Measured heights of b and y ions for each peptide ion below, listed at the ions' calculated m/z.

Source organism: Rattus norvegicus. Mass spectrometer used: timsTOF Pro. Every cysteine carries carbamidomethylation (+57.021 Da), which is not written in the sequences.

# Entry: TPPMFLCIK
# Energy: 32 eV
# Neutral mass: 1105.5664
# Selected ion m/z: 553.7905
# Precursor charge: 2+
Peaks
420.228|188 (y3)
533.312|335 (y4)
680.380|335 (y5)
811.420|340 (y6)
908.473|1000 (y7)

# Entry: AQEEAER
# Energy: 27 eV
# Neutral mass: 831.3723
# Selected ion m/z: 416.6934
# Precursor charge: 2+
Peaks
304.162|943 (y2)
375.199|784 (y3)
504.241|1000 (y4)
633.284|864 (y5)
761.342|420 (y6)

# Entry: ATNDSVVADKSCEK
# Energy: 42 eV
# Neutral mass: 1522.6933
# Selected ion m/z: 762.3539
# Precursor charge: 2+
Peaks
489.194|561 (b5)
523.218|626 (y4)
651.313|1000 (y5)
766.340|527 (y6)
837.377|571 (y7)
936.445|132 (y8)
1035.514|209 (y9)
1122.546|846 (y10)

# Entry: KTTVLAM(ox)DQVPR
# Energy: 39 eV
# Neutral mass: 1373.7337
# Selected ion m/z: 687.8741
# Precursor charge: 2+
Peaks
272.172|909 (y2)
371.240|557 (y3)
499.299|1000 (y4)
543.350|466 (b5)
761.361|170 (y6)
761.423|375 (b7)
832.398|239 (y7)
945.482|682 (y8)
1044.551|773 (y9)
1103.577|670 (b10)
1145.598|648 (y10)
1246.646|511 (y11)

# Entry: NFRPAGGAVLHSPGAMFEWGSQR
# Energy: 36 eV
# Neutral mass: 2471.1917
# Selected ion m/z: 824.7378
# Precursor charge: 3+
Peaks
435.733|835 (b9++)
560.804|904 (b11++)
604.320|365 (b12++)
633.290|1000 (y11++)
633.310|887 (y5)
652.847|496 (b13++)
676.806|591 (y12++)
801.878|626 (y14++)
870.458|348 (b9)
909.421|374 (y7)
983.542|487 (b10)
1265.573|478 (y11)
1352.605|209 (y12)

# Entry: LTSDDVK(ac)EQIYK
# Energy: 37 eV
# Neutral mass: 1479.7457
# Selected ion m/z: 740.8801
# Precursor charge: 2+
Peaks
215.139|53 (b2)
310.176|1000 (y2)
423.260|509 (y3)
532.225|432 (b5)
551.319|432 (y4)
631.293|172 (b6)
680.361|574 (y5)
801.399|195 (b7)
850.467|775 (y6)
930.441|320 (b8)
949.535|391 (y7)
1058.500|337 (b9)
1064.562|781 (y8)
1171.584|142 (b10)
1179.589|402 (y9)
1266.621|278 (y10)
1334.647|183 (b11)
1367.669|385 (y11)

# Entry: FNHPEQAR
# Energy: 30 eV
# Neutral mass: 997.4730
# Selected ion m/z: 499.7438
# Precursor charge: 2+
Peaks
399.178|402 (b3)
503.257|248 (y4)
600.310|1000 (y5)
625.273|122 (b5)
737.369|272 (y6)
753.331|193 (b6)
824.369|51 (b7)
851.412|236 (y7)

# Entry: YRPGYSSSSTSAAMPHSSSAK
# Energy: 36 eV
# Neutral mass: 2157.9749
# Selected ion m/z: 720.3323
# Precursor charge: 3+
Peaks
479.246|68 (y5)
493.740|470 (y10++)
537.256|697 (y11++)
587.262|447 (b11++)
587.780|636 (y12++)
616.305|341 (y6)
622.781|636 (b12++)
631.296|788 (y13++)
658.299|394 (b13++)
713.358|659 (y7)
811.373|1000 (b7)
844.398|644 (y8)
898.405|470 (b8)
915.435|333 (y9)
985.437|508 (b9)
986.472|409 (y10)
998.463|379 (y20++)
1073.504|439 (y11)
1086.485|538 (b10)
1174.552|159 (y12)
1244.554|530 (b12)

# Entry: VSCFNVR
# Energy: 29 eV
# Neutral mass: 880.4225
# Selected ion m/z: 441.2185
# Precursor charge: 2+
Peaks
388.230|165 (y3)
535.299|808 (y4)
695.329|314 (y5)
707.318|182 (b6)
782.361|1000 (y6)

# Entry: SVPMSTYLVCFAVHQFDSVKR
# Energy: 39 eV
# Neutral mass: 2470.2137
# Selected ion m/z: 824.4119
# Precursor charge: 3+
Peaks
284.160|517 (b3)
502.233|477 (b5)
508.767|362 (y8++)
603.281|241 (b6)
604.341|345 (y5)
667.354|689 (y11++)
747.370|586 (y12++)
751.410|276 (y6)
796.904|471 (y13++)
853.446|598 (y14++)
879.468|333 (y7)
934.977|155 (y15++)
985.501|471 (y16++)
1016.527|63 (y8)
1029.017|328 (y17++)
1094.537|494 (y18++)
1115.596|293 (y9)
1143.064|1000 (y19++)
1186.633|144 (y10)
1333.701|236 (y11)